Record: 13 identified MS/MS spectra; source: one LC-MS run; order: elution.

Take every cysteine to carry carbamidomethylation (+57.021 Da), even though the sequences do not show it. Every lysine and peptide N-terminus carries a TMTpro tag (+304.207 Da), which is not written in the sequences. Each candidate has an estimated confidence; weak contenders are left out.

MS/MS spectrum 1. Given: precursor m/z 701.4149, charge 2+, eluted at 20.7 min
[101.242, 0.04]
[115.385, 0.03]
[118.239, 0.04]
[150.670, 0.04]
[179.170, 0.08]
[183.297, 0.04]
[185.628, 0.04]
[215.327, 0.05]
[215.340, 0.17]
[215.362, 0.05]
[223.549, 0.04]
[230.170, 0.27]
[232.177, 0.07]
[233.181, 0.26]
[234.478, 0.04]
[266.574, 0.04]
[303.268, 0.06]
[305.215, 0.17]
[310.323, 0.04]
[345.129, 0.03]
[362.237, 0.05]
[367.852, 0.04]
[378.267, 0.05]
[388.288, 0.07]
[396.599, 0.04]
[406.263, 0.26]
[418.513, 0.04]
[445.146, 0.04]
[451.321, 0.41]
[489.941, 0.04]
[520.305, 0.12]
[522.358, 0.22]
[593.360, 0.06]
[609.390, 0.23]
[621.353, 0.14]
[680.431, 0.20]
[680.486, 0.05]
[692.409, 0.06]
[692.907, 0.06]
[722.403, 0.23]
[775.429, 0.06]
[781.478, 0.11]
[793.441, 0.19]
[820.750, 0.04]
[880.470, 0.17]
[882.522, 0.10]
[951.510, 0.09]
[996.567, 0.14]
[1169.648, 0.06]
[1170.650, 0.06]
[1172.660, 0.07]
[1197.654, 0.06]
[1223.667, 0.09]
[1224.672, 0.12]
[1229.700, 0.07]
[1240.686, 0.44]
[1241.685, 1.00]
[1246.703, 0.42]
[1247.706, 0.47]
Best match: TNTTASAK [0.99]
Theoretical neutral mass: 1400.8120 Da
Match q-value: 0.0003
Neutral mass: 1400.815 Da
Interpreted peaks:
- y1, 451.321
- b1, 406.263
- b4, 722.403
- y3, 609.390
- y2, 522.358
- y4, 680.431
- b5, 793.441
- b6, 880.470
- whole tag, 305.215
- y7, 996.567
- b3, 621.353
- b2, 520.305
- y5, 781.478
- y6, 882.522
- b7, 951.510
- a3, 593.360
- prec-NH3^2+, 692.907
- b5-H2O, 775.429
- prec-H2O^2+, 692.409
- a1, 378.267

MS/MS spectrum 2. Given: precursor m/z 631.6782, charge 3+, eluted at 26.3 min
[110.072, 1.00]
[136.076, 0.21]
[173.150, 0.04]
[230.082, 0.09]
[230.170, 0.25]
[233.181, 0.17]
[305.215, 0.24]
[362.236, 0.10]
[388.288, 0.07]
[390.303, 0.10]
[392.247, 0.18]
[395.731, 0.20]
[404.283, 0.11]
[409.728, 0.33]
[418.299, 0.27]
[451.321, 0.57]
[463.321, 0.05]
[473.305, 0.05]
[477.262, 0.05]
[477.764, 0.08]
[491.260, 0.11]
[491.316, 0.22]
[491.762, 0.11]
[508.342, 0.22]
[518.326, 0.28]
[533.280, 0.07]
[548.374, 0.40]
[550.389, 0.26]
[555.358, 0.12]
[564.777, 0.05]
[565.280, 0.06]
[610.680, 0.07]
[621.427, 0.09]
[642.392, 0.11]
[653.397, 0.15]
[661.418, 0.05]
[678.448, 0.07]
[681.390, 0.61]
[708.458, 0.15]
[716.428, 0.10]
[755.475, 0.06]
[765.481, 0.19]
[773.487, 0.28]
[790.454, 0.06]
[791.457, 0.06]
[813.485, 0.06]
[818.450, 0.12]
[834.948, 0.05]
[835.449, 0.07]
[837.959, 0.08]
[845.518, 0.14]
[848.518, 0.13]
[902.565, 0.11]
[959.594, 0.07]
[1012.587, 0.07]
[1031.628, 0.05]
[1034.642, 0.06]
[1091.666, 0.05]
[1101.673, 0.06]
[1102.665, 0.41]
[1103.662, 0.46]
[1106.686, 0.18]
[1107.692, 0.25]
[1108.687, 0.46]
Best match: VNYHYM(+15.99)SQVK [0.99]
Theoretical neutral mass: 1892.0111 Da
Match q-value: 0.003
Neutral mass: 1892.013 Da
Interpreted peaks:
- imm. H, 110.072
- b3, 681.390
- y1, 451.321
- b4^2+, 409.728
- b2, 518.326
- y2, 550.389
- whole tag, 305.215
- imm. Y, 136.076
- y4, 765.481
- a3, 653.397
- y5-CH4SO, 848.518
- b4, 818.450
- b5^2+ isotope, 491.762
- b5^2+, 491.260
- b1, 404.283
- y3, 678.448
- b6^2+ isotope, 565.280
- a4, 790.454
- b6^2+, 564.777
- y3-NH3, 661.418

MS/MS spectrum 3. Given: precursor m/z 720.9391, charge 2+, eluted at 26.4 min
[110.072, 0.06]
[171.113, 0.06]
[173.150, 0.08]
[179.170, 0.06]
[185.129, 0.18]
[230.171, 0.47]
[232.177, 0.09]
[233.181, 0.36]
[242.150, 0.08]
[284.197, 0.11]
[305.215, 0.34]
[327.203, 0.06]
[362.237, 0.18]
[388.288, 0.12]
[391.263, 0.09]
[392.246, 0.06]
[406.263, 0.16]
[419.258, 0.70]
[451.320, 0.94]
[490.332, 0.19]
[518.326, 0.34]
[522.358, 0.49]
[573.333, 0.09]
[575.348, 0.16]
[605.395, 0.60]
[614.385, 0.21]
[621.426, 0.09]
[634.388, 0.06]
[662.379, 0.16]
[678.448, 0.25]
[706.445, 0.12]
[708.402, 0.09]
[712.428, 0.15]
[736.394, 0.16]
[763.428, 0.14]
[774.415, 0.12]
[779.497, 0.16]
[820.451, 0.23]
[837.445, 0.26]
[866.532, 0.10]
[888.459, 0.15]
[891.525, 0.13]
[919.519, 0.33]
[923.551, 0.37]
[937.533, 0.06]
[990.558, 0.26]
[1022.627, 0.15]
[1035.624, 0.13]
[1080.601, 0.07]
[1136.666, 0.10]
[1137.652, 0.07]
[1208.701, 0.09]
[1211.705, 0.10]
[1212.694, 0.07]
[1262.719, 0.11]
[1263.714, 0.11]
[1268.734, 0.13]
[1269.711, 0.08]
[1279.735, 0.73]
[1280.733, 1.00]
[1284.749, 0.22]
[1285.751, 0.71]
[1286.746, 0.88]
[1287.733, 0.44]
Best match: NVGSTGVAK [0.99]
Theoretical neutral mass: 1439.8593 Da
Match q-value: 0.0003
Neutral mass: 1439.864 Da
Interpreted peaks:
- y1, 451.320
- b1, 419.258
- y2, 522.358
- y7, 923.551
- b2, 518.326
- whole tag, 305.215
- b7, 919.519
- b8, 990.558
- y4, 678.448
- b6, 820.451
- a2, 490.332
- b4, 662.379
- b3, 575.348
- y5, 779.497
- y8, 1022.627
- prec-NH3^2+, 712.428
- b5, 763.428
- a7, 891.525
- y6, 866.532
- y3, 621.426
- a1, 391.263
- a4, 634.388

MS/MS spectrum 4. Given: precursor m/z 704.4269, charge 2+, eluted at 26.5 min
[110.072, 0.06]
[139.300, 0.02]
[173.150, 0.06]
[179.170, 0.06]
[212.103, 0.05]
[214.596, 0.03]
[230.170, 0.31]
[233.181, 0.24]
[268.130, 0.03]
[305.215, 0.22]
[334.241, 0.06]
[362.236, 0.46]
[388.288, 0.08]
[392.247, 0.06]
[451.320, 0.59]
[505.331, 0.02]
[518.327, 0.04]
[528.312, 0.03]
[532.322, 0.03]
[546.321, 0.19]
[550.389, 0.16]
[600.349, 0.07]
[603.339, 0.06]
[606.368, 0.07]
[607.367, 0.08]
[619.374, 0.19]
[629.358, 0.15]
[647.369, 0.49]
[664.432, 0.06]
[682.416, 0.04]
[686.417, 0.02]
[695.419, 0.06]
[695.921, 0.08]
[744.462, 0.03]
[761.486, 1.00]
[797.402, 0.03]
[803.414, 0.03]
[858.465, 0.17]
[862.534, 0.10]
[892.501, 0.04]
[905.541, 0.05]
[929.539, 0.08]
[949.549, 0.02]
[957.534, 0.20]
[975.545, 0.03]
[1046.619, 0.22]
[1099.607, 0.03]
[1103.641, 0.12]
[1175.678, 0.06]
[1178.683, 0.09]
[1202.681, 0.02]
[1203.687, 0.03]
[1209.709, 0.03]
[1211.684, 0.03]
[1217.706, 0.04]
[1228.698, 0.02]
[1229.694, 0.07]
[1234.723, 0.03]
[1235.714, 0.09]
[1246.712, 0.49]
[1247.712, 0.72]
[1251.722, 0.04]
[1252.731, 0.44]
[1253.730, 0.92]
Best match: GPSTPNVK [0.99]
Theoretical neutral mass: 1406.8379 Da
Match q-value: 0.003
Neutral mass: 1406.839 Da
Interpreted peaks:
- y4, 761.486
- y1, 451.320
- b4, 647.369
- b1, 362.236
- y7, 1046.619
- whole tag, 305.215
- b7, 957.534
- a4, 619.374
- b3, 546.321
- b6, 858.465
- y2, 550.389
- b4-H2O, 629.358
- y5, 862.534
- a7, 929.539
- prec-H2O^2+ isotope, 695.921
- prec-H2O^2+, 695.419
- a1, 334.241
- y3, 664.432
- internal-PN, 212.103
- a3, 518.327
- b3-H2O, 528.312
- y4-NH3, 744.462

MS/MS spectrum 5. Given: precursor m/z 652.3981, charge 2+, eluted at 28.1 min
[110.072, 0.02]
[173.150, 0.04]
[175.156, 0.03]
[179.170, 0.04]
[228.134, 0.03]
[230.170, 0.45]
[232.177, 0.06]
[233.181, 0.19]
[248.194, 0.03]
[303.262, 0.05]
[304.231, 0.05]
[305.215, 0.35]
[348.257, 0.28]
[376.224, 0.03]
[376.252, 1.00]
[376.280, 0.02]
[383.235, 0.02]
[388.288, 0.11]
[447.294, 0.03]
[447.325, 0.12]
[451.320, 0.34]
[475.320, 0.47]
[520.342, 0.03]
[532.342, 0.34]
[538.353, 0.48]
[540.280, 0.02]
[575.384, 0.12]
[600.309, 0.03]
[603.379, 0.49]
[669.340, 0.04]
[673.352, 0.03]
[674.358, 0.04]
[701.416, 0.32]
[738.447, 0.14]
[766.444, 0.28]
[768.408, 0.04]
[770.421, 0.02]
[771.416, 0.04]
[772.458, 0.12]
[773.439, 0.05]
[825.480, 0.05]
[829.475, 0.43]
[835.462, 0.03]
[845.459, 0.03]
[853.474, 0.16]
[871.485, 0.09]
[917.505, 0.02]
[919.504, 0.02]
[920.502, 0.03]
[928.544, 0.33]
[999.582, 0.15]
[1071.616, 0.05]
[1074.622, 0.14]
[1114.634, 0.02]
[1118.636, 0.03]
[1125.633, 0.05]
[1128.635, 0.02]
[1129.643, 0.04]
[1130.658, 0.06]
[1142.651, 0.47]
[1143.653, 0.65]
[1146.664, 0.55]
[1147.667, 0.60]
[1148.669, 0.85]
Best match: AVGAYSK [0.99]
Theoretical neutral mass: 1302.7793 Da
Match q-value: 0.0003
Neutral mass: 1302.782 Da
Interpreted peaks:
- b1, 376.252
- b4, 603.379
- y2, 538.353
- b2, 475.320
- y5, 829.475
- whole tag, 305.215
- b3, 532.342
- y1, 451.320
- y6, 928.544
- y3, 701.416
- b5, 766.444
- a1, 348.257
- b6, 853.474
- a5, 738.447
- a4, 575.384
- y4, 772.458
- a2, 447.325
- a6, 825.480
- y2-H2O, 520.342
- internal-VGA, 228.134
- b6-H2O, 835.462

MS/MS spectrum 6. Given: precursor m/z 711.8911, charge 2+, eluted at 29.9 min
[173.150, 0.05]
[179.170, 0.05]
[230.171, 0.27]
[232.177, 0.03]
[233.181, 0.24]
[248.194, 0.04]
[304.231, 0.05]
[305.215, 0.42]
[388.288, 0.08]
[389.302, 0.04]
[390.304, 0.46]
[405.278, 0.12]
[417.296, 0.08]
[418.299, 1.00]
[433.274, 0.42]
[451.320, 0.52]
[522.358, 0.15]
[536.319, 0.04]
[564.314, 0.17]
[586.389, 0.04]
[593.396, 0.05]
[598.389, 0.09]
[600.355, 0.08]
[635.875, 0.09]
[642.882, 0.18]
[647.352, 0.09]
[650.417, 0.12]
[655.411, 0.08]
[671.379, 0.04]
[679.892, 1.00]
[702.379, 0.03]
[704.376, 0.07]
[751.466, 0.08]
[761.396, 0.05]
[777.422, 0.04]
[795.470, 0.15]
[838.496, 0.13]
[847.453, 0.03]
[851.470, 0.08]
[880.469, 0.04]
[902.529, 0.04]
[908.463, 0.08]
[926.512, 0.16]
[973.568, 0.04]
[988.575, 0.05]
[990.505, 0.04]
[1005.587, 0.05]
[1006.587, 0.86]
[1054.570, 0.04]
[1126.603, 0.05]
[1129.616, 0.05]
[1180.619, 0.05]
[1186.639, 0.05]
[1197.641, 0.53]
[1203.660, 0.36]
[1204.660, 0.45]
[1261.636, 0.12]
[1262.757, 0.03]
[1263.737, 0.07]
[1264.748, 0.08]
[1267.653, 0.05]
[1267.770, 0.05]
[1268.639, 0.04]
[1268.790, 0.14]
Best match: QMM(+15.99)GGFK [0.90]
Theoretical neutral mass: 1421.7656 Da
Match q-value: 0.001
Neutral mass: 1421.768 Da
Interpreted peaks:
- prec-CH4SO^2+, 679.892
- y1, 451.320
- whole tag, 305.215
- b1, 433.274
- b2, 564.314
- y6-CH4SO, 926.512
- y5-CH4SO, 795.470
- a1, 405.278
- y2, 598.389
- b3-CH4SO, 647.352
- y3, 655.411
- b6-CH4SO, 908.463
- b4-CH4SO, 704.376
- b5-CH4SO, 761.396
- a2, 536.319
- y6, 990.505

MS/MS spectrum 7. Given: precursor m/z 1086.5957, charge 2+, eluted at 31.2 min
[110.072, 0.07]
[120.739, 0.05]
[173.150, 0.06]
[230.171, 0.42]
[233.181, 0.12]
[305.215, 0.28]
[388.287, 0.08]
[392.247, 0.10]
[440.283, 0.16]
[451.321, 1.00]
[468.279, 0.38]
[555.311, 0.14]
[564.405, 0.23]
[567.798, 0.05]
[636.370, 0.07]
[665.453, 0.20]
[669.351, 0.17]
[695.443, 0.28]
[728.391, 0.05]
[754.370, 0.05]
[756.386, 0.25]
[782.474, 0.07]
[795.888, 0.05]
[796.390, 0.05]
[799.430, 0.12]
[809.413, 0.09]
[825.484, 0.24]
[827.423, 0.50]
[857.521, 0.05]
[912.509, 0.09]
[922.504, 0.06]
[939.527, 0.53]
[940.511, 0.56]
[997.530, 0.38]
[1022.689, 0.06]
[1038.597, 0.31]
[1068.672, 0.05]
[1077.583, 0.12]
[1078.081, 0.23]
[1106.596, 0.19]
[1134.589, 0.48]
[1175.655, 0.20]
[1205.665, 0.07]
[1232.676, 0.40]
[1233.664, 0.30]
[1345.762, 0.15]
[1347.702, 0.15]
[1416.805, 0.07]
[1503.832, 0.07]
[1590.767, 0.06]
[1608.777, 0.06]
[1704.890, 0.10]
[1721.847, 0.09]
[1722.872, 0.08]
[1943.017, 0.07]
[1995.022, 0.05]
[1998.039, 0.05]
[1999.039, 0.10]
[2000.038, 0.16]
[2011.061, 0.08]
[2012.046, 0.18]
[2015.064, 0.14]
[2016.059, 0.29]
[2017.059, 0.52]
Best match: YSNSALGHVNCTIK [0.99]
Theoretical neutral mass: 2171.1654 Da
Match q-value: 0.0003
Neutral mass: 2171.177 Da
Interpreted peaks:
- y1, 451.321
- b6, 940.511
- y5, 939.527
- b5, 827.423
- b8, 1134.589
- y8, 1232.676
- b7, 997.530
- b1, 468.279
- y6, 1038.597
- b9, 1233.664
- whole tag, 305.215
- b4, 756.386
- y4, 825.484
- y2, 564.405
- prec-NH3^2+, 1078.081
- y7, 1175.655
- y3, 665.453
- a8, 1106.596
- b3, 669.351
- a1, 440.283
- b10, 1347.702
- y9, 1345.762
- b2, 555.311
- a5, 799.430
- prec-H2O^2+, 1077.583
- b5-H2O, 809.413
- a6, 912.509
- y11, 1503.832
- imm. H, 110.072
- y10, 1416.805
- a9, 1205.665
- b12, 1608.777
- b6-H2O, 922.504
- b12-H2O, 1590.767
- a4, 728.391
- b12-H2O^2+ isotope, 796.390
- b11^2+, 754.370
- b12-H2O^2+, 795.888
- b8^2+, 567.798

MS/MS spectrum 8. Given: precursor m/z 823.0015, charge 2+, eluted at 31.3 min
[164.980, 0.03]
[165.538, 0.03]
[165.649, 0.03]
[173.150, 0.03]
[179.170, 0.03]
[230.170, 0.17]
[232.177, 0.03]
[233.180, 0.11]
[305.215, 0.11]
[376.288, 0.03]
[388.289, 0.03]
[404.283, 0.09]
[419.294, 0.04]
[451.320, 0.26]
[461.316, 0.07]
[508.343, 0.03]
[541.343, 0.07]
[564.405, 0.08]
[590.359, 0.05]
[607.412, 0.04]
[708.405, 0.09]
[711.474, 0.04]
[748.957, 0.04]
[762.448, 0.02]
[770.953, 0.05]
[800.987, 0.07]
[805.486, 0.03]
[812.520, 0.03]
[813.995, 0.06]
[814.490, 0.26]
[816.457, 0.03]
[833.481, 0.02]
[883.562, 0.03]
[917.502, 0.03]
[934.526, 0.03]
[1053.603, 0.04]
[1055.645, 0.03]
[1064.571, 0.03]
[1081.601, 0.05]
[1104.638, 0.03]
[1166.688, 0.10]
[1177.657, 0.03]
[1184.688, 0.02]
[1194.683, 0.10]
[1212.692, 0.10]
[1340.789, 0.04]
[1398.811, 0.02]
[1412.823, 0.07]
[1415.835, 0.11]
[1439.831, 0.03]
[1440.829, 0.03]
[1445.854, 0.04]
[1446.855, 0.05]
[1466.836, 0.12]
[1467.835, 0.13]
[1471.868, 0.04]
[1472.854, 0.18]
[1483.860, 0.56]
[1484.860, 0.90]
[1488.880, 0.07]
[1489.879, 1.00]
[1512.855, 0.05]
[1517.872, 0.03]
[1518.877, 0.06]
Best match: RETAATFLK [0.99]
Theoretical neutral mass: 1643.9856 Da
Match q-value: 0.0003
Neutral mass: 1643.988 Da
Interpreted peaks:
- prec-NH3^2+, 814.490
- y1, 451.320
- whole tag, 305.215
- b8, 1194.683
- a8, 1166.688
- y2, 564.405
- b1, 461.316
- prec-H2O^2+, 813.995
- b7, 1081.601
- b2, 590.359
- a7, 1053.603
- y3, 711.474
- b5-NH3, 816.457
- b6, 934.526
- b8-NH3, 1177.657
- y7, 1055.645
- a5, 805.486
- y4, 812.520
- b6-NH3, 917.502
- b7-NH3, 1064.571
- y5, 883.562
- b5, 833.481
- y8, 1184.688
- b4, 762.448

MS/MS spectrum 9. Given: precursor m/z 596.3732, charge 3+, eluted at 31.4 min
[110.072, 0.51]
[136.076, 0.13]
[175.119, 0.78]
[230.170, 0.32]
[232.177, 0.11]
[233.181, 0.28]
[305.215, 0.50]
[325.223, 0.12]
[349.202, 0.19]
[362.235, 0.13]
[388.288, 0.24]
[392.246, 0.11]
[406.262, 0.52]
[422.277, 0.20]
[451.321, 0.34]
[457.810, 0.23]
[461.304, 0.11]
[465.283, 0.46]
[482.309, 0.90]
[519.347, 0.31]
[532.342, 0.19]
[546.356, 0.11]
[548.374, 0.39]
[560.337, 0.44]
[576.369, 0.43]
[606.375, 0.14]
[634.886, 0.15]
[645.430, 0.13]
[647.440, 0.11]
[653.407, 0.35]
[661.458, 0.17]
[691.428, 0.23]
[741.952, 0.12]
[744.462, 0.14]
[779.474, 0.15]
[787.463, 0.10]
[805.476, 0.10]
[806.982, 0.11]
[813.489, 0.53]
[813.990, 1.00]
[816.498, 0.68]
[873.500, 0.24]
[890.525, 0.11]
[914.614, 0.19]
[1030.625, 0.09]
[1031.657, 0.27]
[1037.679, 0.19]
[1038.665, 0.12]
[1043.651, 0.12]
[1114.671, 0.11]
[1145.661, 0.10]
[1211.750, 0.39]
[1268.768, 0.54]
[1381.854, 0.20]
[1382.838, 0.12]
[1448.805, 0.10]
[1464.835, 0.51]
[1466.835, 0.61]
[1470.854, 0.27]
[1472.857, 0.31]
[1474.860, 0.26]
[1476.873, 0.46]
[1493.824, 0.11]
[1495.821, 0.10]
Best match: TLGPAEKPPLR [0.99]
Theoretical neutral mass: 1786.0962 Da
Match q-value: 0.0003
Neutral mass: 1786.098 Da
Interpreted peaks:
- y4, 482.309
- y1, 175.119
- y9, 1268.768
- b1, 406.262
- whole tag, 305.215
- y4-NH3, 465.283
- b3, 576.369
- y8, 1211.750
- a3, 548.374
- b7^2+, 653.407
- b2, 519.347
- b6, 873.500
- y10^2+, 691.428
- y5^2+, 457.810
- y10, 1381.854
- y5, 914.614
- y9^2+, 634.886
- y8^2+, 606.375
- b5, 744.462
- b9-NH3^2+, 741.952
- y6, 1043.651

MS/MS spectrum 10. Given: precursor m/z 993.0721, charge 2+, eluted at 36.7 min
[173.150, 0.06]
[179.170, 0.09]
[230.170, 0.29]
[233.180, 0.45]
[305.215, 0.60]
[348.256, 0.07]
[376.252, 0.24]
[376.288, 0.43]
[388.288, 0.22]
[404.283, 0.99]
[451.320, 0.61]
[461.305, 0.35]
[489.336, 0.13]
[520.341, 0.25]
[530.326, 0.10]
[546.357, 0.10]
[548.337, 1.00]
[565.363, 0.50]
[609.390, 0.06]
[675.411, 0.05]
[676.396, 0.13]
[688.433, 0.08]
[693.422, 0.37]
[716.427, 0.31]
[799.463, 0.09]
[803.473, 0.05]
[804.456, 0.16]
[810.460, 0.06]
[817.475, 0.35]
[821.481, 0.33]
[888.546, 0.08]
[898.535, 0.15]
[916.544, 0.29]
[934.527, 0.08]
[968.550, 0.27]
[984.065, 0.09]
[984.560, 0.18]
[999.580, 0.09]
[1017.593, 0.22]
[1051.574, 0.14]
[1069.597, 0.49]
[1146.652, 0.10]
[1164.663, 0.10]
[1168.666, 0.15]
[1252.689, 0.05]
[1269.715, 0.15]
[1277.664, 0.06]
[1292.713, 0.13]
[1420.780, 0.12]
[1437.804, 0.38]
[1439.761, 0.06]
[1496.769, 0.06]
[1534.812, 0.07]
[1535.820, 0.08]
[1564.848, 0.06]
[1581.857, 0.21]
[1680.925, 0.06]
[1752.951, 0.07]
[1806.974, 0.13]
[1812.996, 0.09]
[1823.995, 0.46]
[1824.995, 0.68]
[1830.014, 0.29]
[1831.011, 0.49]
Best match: VGSPATVTFQQNK [0.99]
Theoretical neutral mass: 1984.1239 Da
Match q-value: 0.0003
Neutral mass: 1984.130 Da
Interpreted peaks:
- b3, 548.337
- b1, 404.283
- y1, 451.320
- whole tag, 305.215
- y2, 565.363
- y6, 1069.597
- a1, 376.288
- y10, 1437.804
- y3, 693.422
- b2, 461.305
- b6, 817.475
- y4, 821.481
- b5, 716.427
- b7, 916.544
- y5, 968.550
- a3, 520.341
- b8, 1017.593
- y12, 1581.857
- prec-NH3^2+, 984.560
- y4-NH3, 804.456
- y8, 1269.715
- y7, 1168.666
- b7-H2O, 898.535
- y3-NH3, 676.396
- b10, 1292.713
- b11, 1420.780
- b3-H2O, 530.326
- b9, 1164.663
- b9-H2O, 1146.652
- prec-H2O^2+, 984.065
- b6-H2O, 799.463
- b8-H2O, 999.580
- b12 isotope, 1535.820
- a5, 688.433
- a7, 888.546
- b12, 1534.812
- y4-H2O, 803.473
- y3-H2O, 675.411
- y8-NH3, 1252.689

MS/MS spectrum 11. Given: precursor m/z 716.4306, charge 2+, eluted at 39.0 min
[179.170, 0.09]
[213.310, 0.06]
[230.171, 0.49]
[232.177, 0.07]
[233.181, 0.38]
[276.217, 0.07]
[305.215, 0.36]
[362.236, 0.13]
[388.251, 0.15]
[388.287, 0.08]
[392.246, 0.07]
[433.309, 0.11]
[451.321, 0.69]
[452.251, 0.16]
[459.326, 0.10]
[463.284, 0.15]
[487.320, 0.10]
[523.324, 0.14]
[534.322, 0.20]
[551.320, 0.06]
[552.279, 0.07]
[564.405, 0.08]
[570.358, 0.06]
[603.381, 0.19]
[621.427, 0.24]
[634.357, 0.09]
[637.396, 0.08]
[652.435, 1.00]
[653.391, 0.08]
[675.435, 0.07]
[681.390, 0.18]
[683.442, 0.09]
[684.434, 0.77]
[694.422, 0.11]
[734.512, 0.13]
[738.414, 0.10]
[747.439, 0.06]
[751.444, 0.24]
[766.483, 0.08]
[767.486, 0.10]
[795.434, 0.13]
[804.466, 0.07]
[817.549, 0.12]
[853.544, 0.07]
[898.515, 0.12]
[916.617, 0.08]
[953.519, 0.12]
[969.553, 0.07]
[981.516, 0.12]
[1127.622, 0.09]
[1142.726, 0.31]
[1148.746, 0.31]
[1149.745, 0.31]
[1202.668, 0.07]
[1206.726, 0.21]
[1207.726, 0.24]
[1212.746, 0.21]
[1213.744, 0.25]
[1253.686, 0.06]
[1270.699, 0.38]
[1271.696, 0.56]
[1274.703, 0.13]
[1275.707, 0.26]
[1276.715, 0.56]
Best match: M(+15.99)VM(+15.99)LGLK [0.90]
Theoretical neutral mass: 1430.8486 Da
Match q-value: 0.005
Neutral mass: 1430.847 Da
Interpreted peaks:
- prec-CH4SO^2+, 684.434
- y1, 451.321
- whole tag, 305.215
- y3, 621.427
- b1, 452.251
- a2, 523.324
- y4, 734.512
- y5-CH4SO, 817.549
- y1-H2O, 433.309
- b2-CH4SO, 487.320
- b3-CH4SO, 634.357
- y2, 564.405
- y6-CH4SO, 916.617
- b5-CH4SO, 804.466
- b2, 551.320
- b4-CH4SO, 747.439
Probable co-eluting peptide: GTAFGGWK [z=2] - b2 463.284, b3 534.322, y2 637.396, b4 681.390, y3 694.422, b5 738.414, y4 751.444, b6 795.434, y5 898.515, y6 969.553, b7 981.516

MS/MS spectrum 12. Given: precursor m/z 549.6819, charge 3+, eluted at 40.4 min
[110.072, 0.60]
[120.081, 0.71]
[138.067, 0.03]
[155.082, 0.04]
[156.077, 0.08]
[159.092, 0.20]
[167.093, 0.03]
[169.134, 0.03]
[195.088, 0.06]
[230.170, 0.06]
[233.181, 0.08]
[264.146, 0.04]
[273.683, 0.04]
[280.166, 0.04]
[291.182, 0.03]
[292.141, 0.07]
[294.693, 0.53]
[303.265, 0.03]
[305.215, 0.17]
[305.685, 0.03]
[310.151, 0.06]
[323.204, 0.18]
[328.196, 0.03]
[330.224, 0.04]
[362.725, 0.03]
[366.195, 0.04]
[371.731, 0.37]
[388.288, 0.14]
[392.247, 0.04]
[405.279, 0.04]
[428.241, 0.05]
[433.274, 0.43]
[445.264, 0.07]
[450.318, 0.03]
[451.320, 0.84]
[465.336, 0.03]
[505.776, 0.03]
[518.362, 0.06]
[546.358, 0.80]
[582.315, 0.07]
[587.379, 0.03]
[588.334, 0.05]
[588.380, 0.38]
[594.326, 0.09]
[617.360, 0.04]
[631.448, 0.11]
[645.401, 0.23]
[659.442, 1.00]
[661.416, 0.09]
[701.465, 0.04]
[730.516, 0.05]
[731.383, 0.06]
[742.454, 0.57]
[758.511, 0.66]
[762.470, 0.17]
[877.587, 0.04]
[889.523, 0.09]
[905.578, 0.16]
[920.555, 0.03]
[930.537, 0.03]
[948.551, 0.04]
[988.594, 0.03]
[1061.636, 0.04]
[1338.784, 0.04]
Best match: QLLVFPGHK [0.99]
Theoretical neutral mass: 1646.0165 Da
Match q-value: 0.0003
Neutral mass: 1646.024 Da
Interpreted peaks:
- b3, 659.442
- y1, 451.320
- b2, 546.358
- imm. F, 120.081
- b4, 758.511
- imm. H, 110.072
- y4, 742.454
- y2^2+, 294.693
- b1, 433.274
- y2, 588.380
- y4^2+, 371.731
- y3, 645.401
- y3^2+, 323.204
- whole tag, 305.215
- b5, 905.578
- a3, 631.448
- y5, 889.523
- y5^2+, 445.264
- internal-PGH, 292.141
- internal-GH, 195.088
- a2, 518.362
- a4, 730.516
- a5, 877.587
- a1, 405.279
- internal-PG, 155.082
- y6, 988.594
- internal-GH-CO, 167.093

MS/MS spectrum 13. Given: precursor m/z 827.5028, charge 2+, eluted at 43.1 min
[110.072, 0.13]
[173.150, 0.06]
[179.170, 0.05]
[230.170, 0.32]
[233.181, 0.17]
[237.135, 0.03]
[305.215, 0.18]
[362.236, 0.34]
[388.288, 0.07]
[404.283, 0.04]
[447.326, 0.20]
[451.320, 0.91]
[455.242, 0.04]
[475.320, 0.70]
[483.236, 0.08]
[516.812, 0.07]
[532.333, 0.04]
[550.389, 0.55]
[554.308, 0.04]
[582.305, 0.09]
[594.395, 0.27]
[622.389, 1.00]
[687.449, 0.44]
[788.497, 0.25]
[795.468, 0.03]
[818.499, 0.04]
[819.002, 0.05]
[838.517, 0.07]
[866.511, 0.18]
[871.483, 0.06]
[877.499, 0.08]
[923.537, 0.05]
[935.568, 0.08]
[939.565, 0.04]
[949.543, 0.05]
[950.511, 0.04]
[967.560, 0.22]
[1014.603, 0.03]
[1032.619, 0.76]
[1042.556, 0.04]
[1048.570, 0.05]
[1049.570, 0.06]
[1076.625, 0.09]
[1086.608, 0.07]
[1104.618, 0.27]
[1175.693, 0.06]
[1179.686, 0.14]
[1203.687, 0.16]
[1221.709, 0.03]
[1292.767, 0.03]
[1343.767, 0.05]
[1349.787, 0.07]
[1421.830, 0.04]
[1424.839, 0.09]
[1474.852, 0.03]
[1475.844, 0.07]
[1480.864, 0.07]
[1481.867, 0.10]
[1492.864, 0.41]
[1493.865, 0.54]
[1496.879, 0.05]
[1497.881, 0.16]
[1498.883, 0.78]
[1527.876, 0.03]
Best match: GLFPFTHVK [0.99]
Theoretical neutral mass: 1652.9899 Da
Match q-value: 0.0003
Neutral mass: 1652.991 Da
Interpreted peaks:
- b3, 622.389
- y1, 451.320
- y6, 1032.619
- b2, 475.320
- y2, 550.389
- y3, 687.449
- b1, 362.236
- a3, 594.395
- b7, 1104.618
- y4, 788.497
- b6, 967.560
- a2, 447.326
- b5, 866.511
- whole tag, 305.215
- b8, 1203.687
- y7, 1179.686
- imm. H, 110.072
- a7, 1076.625
- internal-PFTHV, 582.305
- internal-PFTH, 483.236
- y5, 935.568
- y6^2+, 516.812
- a5, 838.517
- b7-H2O, 1086.608
- a8, 1175.693
- b6-H2O, 949.543
- prec-H2O^2+ isotope, 819.002
- prec-H2O^2+, 818.499
- a6, 939.565
- y8, 1292.767
- y6-H2O, 1014.603
- internal-HV, 237.135

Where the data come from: Taxon: Homo sapiens. Cells heated 3 min at 8 temperatures (41–63 °C), freeze-thaw lysis, soluble fraction digested with Lys-C/trypsin, TMTpro 16-plex labeled (two cell lines per set), HiRIEF fractionation (pI 3-10), nanoLC C18 on Q Exactive HF, DDA top5 HCD. Conditions of this sample: material: cells; health: childhood B cell precursor acute lymphoblastic leukemia; extract: soluble protein after heat treatment; fraction: 57. The proteins had been digested by trypsin. Instrument and fragmentation method: Q Exactive HF, HCD.